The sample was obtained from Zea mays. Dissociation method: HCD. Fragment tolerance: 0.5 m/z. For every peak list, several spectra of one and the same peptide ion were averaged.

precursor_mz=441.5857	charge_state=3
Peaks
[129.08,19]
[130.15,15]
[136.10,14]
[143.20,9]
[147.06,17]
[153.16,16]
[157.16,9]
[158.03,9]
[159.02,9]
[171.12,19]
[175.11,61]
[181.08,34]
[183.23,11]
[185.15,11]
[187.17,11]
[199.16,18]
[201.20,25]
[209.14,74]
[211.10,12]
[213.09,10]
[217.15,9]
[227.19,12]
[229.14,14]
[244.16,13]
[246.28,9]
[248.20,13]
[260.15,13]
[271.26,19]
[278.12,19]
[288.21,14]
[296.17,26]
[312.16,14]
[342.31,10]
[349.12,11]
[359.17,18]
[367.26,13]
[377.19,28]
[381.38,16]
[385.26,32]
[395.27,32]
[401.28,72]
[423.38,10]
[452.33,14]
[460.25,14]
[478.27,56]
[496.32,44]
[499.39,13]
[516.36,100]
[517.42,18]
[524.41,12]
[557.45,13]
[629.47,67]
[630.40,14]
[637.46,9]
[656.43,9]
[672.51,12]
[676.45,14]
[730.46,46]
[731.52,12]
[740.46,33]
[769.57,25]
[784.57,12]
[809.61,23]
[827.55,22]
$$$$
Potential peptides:
1. HASVTPTLDIIR (0.99)
Chemical formula: C58H99N17O18 | Theoretical neutral mass: 1321.7354 Da
What each peak is: y1-18 157.16, y1 175.11, a2 181.08, y3^2 201.20, b2 209.14, y2-17 271.26, b3-18 278.12, y2 288.21, b3 296.17, a4 367.26, b4-18 377.19, b4 395.27, y3 401.28, b5-18 478.27, b5 496.32, y4 516.36, y4 13C 517.42, y5 629.47, y5 13C 630.40, y6 730.46, y6 13C 731.52, y7 827.55